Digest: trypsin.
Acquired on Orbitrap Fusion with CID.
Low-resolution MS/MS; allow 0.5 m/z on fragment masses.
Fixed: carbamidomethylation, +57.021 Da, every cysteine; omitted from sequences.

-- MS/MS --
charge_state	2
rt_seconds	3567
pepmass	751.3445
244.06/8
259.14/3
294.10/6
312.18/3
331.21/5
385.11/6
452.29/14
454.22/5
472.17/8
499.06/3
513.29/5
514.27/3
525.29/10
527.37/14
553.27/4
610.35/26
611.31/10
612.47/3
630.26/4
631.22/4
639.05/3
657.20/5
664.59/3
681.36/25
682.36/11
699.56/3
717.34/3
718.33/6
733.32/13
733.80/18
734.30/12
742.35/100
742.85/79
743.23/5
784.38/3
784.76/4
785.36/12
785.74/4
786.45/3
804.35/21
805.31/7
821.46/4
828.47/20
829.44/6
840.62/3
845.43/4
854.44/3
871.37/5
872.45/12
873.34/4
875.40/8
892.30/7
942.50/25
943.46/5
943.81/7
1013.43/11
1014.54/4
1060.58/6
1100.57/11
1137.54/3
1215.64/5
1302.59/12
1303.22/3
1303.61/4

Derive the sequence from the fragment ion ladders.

Precursor m/z = 751.3445, charge = 2+, neutral mass = 1500.674 Da.

Reading from the C-terminal end, the y series starts at water plus a proton (19.018):
y2 294.10: +275.08 = a gap that may be C(+57.02) + D, or F + K/Q, or K/Q + M(+15.99) (this step gives no order)
y4 452.29: +158.19 = a gap that may be A + S, or G + T (this step gives no order)
y5 553.27: +100.98 = T
y6 610.35: +57.08 = G
y7 681.36: +71.01 = A
y8 828.47: +147.11 = F
y9 942.50: +114.03 = N
y10 1013.43: +70.93 = A
y11 1100.57: +87.14 = S
y12 1215.64: +115.07 = D
y13 1302.59: +86.95 = S
Difference between MH+ and the last y ion: 199.09 = a gap that may be A + K/Q (this step gives no order)

b fragments, read from the N-terminus, starting with one proton (1.007):
b 821.46: +820.45 = an open gap
b 892.30: +70.84 = A
b 1137.54: +245.24 = a gap that may be M + N (this step gives no order)
Mass difference, last b ion to MH+ minus H2O: 346.13 = a gap that may be C(+57.02) + W (this step gives no order)

The complement of y 452.29 lies 87.14 from b 1137.54: S
The complement of y 294.10 lies 71.05 from b 1137.54: A

Sequence with mass gaps: [gap 199.09]SDSANFAGTSA[gap 275.08].

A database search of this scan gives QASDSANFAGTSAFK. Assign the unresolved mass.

199.09 = QA (calculated 199.096)
275.08 = FK (calculated 275.163)
Total: 1500.684 Da calculated, 1500.674 Da from the precursor.

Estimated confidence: almost certain, 99%
Marked peaks: {"259.14": "a(3)", "294.10": "y(2)", "385.11": "b(4)-17", "452.29": "y(4)", "472.17": "b(5)-17", "553.27": "y(5)", "610.35": "y(6)", "611.31": "y(6) isotope", "657.20": "b(7)-17", "681.36": "y(7)", "682.36": "y(7) isotope", "742.35": "p-18^2", "804.35": "b(8)-17", "805.31": "b(8)-17 isotope", "821.46": "b(8)", "828.47": "y(8)", "829.44": "y(8) isotope", "875.40": "b(9)-17", "892.30": "b(9)", "942.50": "y(9)", "943.46": "y(9) isotope", "1013.43": "y(10)", "1014.54": "y(10) isotope", "1100.57": "y(11)", "1137.54": "b(12)", "1215.64": "y(12)", "1302.59": "y(13)"}